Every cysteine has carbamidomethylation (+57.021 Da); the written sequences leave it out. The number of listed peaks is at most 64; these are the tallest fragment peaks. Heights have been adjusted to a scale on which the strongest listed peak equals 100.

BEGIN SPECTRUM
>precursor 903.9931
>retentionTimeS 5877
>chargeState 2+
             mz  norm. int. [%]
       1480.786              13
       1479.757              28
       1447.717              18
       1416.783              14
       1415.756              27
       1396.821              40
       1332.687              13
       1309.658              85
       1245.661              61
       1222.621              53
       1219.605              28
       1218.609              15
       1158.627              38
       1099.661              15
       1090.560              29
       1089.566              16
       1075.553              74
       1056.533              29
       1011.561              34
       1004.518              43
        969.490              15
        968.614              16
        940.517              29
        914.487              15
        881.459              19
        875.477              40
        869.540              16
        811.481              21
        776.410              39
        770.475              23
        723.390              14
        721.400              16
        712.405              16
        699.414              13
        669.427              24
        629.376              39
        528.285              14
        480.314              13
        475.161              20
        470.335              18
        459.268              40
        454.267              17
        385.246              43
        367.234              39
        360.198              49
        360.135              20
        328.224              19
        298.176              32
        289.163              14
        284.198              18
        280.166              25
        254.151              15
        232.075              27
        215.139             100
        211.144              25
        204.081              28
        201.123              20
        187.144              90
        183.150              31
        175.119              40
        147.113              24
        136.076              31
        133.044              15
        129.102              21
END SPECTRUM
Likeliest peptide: TLLGLSFAEVM[Oxidation]GLVANR (high)
Formula: C80H135N21O24S
Calculated monoisotopic mass: 1805.9710 Da
Precursor mass error: +0.4 ppm
Explained intensity: 59%
Bond coverage: 14 of 16
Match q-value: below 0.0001
Source protein: Unconventional myosin-VIIb (Myo7b, Q99MZ6)
Neutral mass: 1805.972 Da
Residues the ladder does not order: T1-L2, G12-L13
Assigned peaks:
175.119: y1
187.144: a2
201.123: int. LS
215.139: b2
284.198: int. LLG
289.163: y2
328.224: b3
360.198: y3
367.234: b4-H2O
385.246: b4
459.268: y4
480.314: b5-H2O
629.376: y6
776.410: y7
811.481: y8-CH4SO
875.477: y8
914.487: b9-H2O
940.517: y9-CH4SO
1004.518: y9
1011.561: y10-CH4SO
1075.553: y10
1158.627: y11-CH4SO
1222.621: y11
1245.661: y12-CH4SO
1309.658: y12
1415.756: y14-CH4SO
1479.757: y14
Probable co-eluting peptide: CAQDLEGYFADLLYK (2+), giving y1 147.113, b2 232.075, b3 360.135, b4 475.161, y9 1089.566, y10 1218.609

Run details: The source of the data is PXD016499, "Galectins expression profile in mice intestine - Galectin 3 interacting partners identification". The sample derives from Mus musculus. Conditions of this sample: strain: C57BL/6; material: jejunum enterocytes. The proteins were cleaved with trypsin. Tandem mass spectra were obtained by HCD.